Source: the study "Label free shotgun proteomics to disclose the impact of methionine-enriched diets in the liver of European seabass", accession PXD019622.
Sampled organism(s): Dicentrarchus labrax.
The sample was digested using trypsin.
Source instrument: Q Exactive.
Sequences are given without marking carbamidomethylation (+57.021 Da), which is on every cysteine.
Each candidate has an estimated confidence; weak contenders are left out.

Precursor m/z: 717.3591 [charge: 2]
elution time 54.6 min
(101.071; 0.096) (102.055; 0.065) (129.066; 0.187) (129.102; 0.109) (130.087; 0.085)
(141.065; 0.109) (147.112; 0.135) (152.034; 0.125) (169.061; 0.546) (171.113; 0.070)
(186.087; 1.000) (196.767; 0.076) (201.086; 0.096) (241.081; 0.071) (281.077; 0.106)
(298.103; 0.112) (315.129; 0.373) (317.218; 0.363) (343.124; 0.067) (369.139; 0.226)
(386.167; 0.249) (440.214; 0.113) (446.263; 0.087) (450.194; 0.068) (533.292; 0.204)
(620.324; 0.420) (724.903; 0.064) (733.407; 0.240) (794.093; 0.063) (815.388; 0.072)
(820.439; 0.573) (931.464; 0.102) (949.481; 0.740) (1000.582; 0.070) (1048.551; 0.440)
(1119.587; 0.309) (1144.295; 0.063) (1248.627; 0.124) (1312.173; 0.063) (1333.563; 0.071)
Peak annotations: 147.11 [y1] | 317.22 [y3] | 446.26 [y4] | 533.29 [y5] | 620.32 [y6] | 733.41 [y7] | 820.44 [y8] | 949.48 [y9] | 1048.55 [y10] | 1119.59 [y11] | 1248.63 [y12] | 186.09 [b2] | 315.13 [b3] | 386.17 [b4] | 129.10 [y1-H2O] | 130.09 [y1-NH3] | 931.46 [y9-H2O] | 169.06 [b2-NH3] | 298.10 [b3-NH3] | 369.14 [b4-NH3] | 171.11 [internal-AV] | 201.09 [internal-EA] | 101.07 [immonium Q] | 102.06 [immonium E]
Peptide call: GQEAVESLSSEGLK
Confidence in the match: confident
Other contenders: n/a
Precursor mass error: -0.6 ppm
Intensity explained: 83%
Bonds covered: 11 of 13
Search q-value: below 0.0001
Organism: Dicentrarchus labrax
Observed mass: 1432.704 Da
Residues whose order the peaks leave open: G1-Q2, G12-L13